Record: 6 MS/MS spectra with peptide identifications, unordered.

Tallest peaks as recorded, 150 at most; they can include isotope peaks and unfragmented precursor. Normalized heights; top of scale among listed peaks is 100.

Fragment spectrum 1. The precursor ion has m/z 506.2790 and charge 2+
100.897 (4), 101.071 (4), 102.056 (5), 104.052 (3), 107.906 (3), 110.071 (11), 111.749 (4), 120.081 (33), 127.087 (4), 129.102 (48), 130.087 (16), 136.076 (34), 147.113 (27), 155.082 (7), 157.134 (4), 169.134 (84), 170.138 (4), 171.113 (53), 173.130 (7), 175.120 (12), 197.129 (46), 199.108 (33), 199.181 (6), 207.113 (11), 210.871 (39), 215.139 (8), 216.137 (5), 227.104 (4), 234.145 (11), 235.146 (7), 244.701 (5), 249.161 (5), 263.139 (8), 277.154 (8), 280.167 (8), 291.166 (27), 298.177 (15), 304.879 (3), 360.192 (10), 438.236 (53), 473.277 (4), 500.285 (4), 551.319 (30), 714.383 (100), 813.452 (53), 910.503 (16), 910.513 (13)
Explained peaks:
mz,ion
147.11,y1
234.15,y2
291.17,y3
438.24,y4
551.32,y5
714.38,y6
813.45,y7
910.50,y8
199.11,b2
298.18,b3
129.10,y1-18
130.09,y1-17
216.14,y2-18
280.17,b3-18
171.11,a2
169.13,internal PV-28
197.13,internal PV
235.15,internal VY-28
249.16,internal YI-28
263.14,internal VY
277.15,internal YI
360.19,internal PVY
473.28,internal PVYI
120.08,Imm-F
136.08,Imm-Y
170.14,internal PV-28 13C
Peptide candidates: {"TPVYIFGSK": "99%"}
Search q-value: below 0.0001; Taxon: Bacillus subtilis

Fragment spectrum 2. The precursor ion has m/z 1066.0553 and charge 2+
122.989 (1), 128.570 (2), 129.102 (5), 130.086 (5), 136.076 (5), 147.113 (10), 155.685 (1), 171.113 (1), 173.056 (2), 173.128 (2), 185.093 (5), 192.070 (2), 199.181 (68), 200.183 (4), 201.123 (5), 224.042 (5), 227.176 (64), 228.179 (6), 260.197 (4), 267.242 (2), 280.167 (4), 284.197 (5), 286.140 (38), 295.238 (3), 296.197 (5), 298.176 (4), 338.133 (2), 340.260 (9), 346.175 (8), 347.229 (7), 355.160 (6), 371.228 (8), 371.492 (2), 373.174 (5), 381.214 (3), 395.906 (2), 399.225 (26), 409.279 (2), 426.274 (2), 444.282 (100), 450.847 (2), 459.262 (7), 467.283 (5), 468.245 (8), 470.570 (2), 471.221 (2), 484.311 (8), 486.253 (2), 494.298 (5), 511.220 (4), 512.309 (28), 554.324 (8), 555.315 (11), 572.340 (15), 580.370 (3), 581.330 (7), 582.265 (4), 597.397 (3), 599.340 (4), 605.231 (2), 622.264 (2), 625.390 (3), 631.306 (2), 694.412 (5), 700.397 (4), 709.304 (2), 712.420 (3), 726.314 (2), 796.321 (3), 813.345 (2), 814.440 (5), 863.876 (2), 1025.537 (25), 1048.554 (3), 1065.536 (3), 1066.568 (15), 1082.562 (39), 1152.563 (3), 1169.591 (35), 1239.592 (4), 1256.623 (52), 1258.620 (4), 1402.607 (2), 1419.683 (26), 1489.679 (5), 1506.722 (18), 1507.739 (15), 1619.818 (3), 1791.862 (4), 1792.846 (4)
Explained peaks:
mz,ion
147.11,y1
260.20,y2
347.23,y3
444.28,y4
572.34,y5
700.40,y6
814.44,y7
1025.54,y9
1082.56,y10
1169.59,y11
1256.62,y12
1419.68,y13
1506.72,y14
1619.82,y15
1791.86,y17
227.18,b2
340.26,b3
512.31,b5
625.39,b6
712.42,b7
129.10,y1-18
130.09,y1-17
426.27,y4-18
554.32,y5-18
555.32,y5-17
1152.56,y11-17
1239.59,y12-17
1489.68,y14-17
494.30,b5-18
694.41,b7-18
199.18,a2
484.31,a5
597.40,a6
171.11,internal LG
173.06,internal GD
173.13,internal LS-28
185.09,internal PS
201.12,internal LS
280.17,internal PSI-18
284.20,internal ILG
286.14,internal LGD
298.18,internal PSI
338.13,internal SYS
373.17,internal GDLS
399.23,internal ILGD
582.27,internal PNNQQ
136.08,Imm-Y
200.18,a2 13C
228.18,b2 13C
Peptide candidates: {"IILGDLSYSSGPNNQQPSIK": "99%"}
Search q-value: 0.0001; Taxon: Bacillus subtilis

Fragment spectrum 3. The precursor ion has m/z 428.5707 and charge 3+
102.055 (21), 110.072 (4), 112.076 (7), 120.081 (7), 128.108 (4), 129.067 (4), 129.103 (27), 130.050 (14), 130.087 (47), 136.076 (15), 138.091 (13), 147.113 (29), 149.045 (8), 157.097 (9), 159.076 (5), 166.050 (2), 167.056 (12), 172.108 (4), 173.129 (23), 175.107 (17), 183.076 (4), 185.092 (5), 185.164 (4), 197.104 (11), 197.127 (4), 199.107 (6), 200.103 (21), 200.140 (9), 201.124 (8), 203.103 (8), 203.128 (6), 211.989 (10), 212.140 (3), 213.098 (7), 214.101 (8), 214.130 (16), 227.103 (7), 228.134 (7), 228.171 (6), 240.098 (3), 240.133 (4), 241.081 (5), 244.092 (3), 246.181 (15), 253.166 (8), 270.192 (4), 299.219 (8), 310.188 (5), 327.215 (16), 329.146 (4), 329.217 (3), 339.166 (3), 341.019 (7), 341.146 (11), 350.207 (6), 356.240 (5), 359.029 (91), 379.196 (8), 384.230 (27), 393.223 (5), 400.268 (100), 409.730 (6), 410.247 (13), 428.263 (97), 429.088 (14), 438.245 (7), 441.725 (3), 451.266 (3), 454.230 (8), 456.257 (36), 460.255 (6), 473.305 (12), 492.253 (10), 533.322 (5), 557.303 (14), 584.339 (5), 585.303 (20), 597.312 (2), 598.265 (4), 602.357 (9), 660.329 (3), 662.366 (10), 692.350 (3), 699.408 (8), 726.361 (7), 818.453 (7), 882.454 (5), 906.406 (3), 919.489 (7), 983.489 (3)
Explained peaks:
mz,ion
147.11,y1
246.18,y2
473.31,y4
602.36,y5
699.41,y6
350.21,y6^2+
214.13,b2
327.22,b3
456.26,b4
585.30,b5
129.10,y1-18
130.09,y1-17
228.17,y2-18
584.34,y5-18
197.10,b2-17
310.19,b3-17
438.25,b4-18
299.22,a3
428.26,a4
557.30,a5
341.15,internal PEN
454.23,internal PENI
102.06,Imm-E
Peptide candidates: {"GRLEEPENIVK": "99%"}
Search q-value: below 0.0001; Taxon: Bacillus subtilis

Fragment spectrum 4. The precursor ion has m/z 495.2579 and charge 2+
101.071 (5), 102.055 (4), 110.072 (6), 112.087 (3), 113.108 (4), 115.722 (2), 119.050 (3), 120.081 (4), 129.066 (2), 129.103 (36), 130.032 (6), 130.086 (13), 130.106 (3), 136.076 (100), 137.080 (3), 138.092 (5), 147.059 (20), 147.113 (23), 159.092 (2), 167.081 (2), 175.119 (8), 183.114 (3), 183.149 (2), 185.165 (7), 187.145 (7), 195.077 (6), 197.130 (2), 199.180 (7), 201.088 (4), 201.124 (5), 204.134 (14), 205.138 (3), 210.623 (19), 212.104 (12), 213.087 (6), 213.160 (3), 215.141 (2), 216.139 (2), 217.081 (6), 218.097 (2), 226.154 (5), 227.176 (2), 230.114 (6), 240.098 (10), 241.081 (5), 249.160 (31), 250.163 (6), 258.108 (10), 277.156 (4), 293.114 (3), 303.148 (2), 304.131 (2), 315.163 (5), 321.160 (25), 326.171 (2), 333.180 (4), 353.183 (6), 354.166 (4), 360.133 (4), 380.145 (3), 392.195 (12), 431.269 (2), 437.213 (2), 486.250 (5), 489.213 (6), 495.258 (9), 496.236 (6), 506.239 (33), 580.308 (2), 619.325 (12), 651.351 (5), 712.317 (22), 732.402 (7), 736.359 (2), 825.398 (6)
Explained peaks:
mz,ion
147.11,y1
321.16,y2
392.20,y3
506.24,y4
619.33,y5
732.40,y6
258.11,b2
129.10,y1-18
130.09,y1-17
303.15,y2-18
304.13,y2-17
489.21,y4-17
240.10,b2-18
241.08,b2-17
353.18,b3-18
354.17,b3-17
580.31,b5-18
651.35,b6-18
825.40,b7-18
101.07,a1
230.11,a2
486.25,precursor-18^2+
495.26,precursor^2+
360.13,internal NAC[+71.0371]
102.06,Imm-E
130.11,y1-18 13C
Peptide candidates: {"QELINAC[+71.0371]K": "90%"}
Taxon: Bacillus subtilis

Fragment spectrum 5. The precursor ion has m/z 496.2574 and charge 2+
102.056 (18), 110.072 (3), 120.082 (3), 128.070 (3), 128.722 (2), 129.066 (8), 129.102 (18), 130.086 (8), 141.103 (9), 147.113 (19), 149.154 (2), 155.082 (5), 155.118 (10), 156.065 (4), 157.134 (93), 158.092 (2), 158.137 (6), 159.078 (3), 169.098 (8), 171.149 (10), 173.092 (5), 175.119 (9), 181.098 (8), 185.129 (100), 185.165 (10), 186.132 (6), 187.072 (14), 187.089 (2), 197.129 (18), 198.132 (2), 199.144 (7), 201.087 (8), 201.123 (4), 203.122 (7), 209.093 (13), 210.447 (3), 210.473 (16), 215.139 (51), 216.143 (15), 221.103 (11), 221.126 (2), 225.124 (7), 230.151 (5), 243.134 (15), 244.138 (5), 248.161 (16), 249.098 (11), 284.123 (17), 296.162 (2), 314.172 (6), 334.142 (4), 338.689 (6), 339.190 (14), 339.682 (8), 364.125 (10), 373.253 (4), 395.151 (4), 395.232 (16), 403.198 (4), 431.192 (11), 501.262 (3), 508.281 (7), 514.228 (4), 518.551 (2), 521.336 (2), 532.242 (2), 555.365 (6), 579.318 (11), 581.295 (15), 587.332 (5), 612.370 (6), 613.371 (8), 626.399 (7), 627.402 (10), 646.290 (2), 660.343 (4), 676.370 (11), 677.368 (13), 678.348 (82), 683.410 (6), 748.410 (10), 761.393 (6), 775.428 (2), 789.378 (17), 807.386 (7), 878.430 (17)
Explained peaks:
mz,ion
147.11,y1
248.16,y2
395.23,y3
581.30,y5
678.35,y6
807.39,y7
878.43,y8
185.13,b2
314.17,b3
129.10,y1-18
130.09,y1-17
230.15,y2-18
660.34,y6-18
789.38,y7-18
296.16,b3-18
157.13,a2
155.08,internal PG
159.08,internal GE-28
173.09,internal AE-28
187.07,internal GE
201.09,internal AE
284.12,internal EPG
334.14,internal GEF
431.19,internal PGEF
532.24,internal PGEFT
102.06,Imm-E
120.08,Imm-F
158.14,a2 13C
186.13,b2 13C
Peptide candidates: {"LAEPGEFTK": "99%"}
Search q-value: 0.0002; Taxon: Bacillus subtilis

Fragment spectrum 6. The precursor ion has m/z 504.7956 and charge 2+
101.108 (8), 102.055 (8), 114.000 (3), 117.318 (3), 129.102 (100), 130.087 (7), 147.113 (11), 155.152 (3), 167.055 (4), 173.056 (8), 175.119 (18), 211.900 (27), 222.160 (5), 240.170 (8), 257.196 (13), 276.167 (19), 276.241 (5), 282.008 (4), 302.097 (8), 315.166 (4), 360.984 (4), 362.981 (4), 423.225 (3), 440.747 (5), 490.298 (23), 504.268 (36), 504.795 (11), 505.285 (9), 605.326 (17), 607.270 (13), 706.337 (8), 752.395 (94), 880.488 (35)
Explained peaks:
mz,ion
175.12,y1
276.17,y2
490.30,y4
605.33,y5
752.40,y6
880.49,y7
440.75,y7^2+
257.20,b2
240.17,b2-17
101.11,a1
504.80,precursor^2+
Peptide candidates: {"KKFDTLTR": "99%"}
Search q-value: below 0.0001; Taxon: Bacillus subtilis

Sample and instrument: Derived from Bacillus subtilis subsp. subtilis str. 168. The sample was digested using trypsin. The peptides were measured on Q Exactive.